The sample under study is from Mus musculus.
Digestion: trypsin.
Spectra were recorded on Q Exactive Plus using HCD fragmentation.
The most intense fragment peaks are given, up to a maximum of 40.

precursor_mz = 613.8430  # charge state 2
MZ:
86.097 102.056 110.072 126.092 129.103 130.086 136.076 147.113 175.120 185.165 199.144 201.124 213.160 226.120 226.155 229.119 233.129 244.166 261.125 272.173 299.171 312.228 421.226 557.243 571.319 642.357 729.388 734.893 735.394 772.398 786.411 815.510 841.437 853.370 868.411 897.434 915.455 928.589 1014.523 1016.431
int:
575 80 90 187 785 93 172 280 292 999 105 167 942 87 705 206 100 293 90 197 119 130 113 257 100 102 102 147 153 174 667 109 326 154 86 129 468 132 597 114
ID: LVVEGSASSHIK - secure
Modified residues: none
Monoisotopic mass: 1225.6667 Da
Precursor error: +3.9 ppm
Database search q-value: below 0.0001
From protein: Rapamycin-insensitive companion of mTOR (Rictor, Q6QI06)
Protein's organism: Mus musculus
Assigned peaks:
m/z 147.11: y1
m/z 571.32: y5
m/z 642.36: y6
m/z 729.39: y7
m/z 786.41: y8
m/z 915.46: y9
m/z 1014.52: y10
m/z 213.16: b2
m/z 312.23: b3
m/z 129.10: y1-H2O
m/z 130.09: y1-NH3
m/z 897.43: y9-H2O
m/z 185.17: a2
m/z 199.14: VV internal
m/z 201.12: VE-CO internal
m/z 229.12: VE internal
m/z 86.10: imm L/I
m/z 102.06: imm E
m/z 110.07: imm H